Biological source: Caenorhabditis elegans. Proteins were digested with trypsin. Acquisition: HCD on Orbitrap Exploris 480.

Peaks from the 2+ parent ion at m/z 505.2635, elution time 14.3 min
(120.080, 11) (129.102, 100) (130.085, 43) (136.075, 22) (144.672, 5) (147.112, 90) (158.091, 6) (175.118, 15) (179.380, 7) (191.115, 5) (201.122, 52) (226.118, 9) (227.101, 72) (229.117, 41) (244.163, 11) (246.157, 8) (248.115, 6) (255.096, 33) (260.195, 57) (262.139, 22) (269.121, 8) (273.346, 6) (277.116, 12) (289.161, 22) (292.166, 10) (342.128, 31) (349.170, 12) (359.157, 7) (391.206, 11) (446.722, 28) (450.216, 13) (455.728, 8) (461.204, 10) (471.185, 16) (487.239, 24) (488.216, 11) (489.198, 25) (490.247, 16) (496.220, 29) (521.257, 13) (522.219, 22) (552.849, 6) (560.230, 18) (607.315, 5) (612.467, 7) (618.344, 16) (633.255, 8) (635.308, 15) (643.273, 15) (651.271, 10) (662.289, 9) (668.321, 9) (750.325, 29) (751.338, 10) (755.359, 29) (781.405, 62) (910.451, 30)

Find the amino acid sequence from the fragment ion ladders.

The 2+ precursor at m/z 505.2635 corresponds to a neutral mass of 1008.512 Da.

Here is the y series, read from the C-terminus and starting from water plus a proton (19.018):
y1 147.112: +128.094 = K
y2 260.195: +113.083 = L/I
y4 490.247: +230.052 = tentatively D + D
y5 618.344: +128.097 = K
y6 781.405: +163.061 = Y
y7 910.451: +129.046 = E
Beyond the last y ion, up to the whole peptide (MH+): 99.07 = V

b series, reading in from the N-terminus, initial value a proton (1.007):
b2 229.117: +228.110 = a gap that could be D + L/I, or E + V, or M + P
b? 635.308: +406.191 = residues left unassigned
b? 750.325: +115.017 = D
MH+ - H2O - last b ion: 241.18 = a gap that could be K + L/I

From b 635.308, y 490.247 and the neutral mass: 115.03 = D

The matching peptide is VEYKDDLK; 1008.513 Da is its calculated mass. The steps do not tell L from I, so the letters chosen there are not shown by the ladders.

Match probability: 99%
Peak assignments: 129.102 (y1-H2O), 130.085 (y1-NH3), 136.075 (Y immonium), 147.112 (y1), 201.122 (a2), 229.117 (b2), 260.195 (y2), 292.166 (int YK), 359.157 (int KDD), 391.206 (y6 2+), 446.722 (y7-H2O 2+), 455.728 (y7 2+), 490.247 (y4), 522.219 (int YKDD), 618.344 (y5), 635.308 (b5), 750.325 (b6), 781.405 (y6), 910.451 (y7)